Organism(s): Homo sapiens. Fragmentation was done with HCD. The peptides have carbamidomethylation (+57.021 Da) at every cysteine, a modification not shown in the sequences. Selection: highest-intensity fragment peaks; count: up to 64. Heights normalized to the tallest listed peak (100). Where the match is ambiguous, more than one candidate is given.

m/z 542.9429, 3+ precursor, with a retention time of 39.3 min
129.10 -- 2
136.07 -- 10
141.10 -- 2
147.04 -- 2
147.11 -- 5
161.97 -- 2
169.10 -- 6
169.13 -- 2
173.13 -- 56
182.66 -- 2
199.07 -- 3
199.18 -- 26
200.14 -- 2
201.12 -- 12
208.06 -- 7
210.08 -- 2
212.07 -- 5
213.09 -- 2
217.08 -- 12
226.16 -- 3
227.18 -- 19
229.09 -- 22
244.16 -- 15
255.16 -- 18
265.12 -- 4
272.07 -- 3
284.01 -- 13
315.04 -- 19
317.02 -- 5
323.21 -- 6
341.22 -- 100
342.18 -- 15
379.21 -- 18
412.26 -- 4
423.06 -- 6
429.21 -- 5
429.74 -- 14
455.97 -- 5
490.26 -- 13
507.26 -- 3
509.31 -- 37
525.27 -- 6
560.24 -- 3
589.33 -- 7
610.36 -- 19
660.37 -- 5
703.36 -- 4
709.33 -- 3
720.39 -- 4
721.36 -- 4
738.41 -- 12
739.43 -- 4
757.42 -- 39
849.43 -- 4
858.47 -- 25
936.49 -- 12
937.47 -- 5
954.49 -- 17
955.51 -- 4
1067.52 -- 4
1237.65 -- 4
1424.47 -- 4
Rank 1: SINNLMSEQTPAPPK
Match confidence: 0.99
Precursor error: -0.9 ppm
Source protein: Hepatocyte nuclear factor 3-gamma (FOXA3, P55318)
Neutral mass: 1625.807 Da
Ions assigned: 147.11 y1, 244.16 y2, 341.22 y3, 412.26 y4, 509.31 y5, 255.16 y5++, 610.36 y6, 738.41 y7, 954.49 y9, 201.12 b2, 429.21 b4, 129.10 y1-H2O, 226.16 y2-H2O, 323.21 y3-H2O, 936.49 y9-H2O, 937.47 y9-NH3, 1067.52 y10-H2O, 525.27 b5-NH3, 173.13 a2, 141.10 int(PA-CO), 169.10 int(PA), 199.07 int(SE-H2O), 217.08 int(SE), 229.09 int(NN), 342.18 int(INN)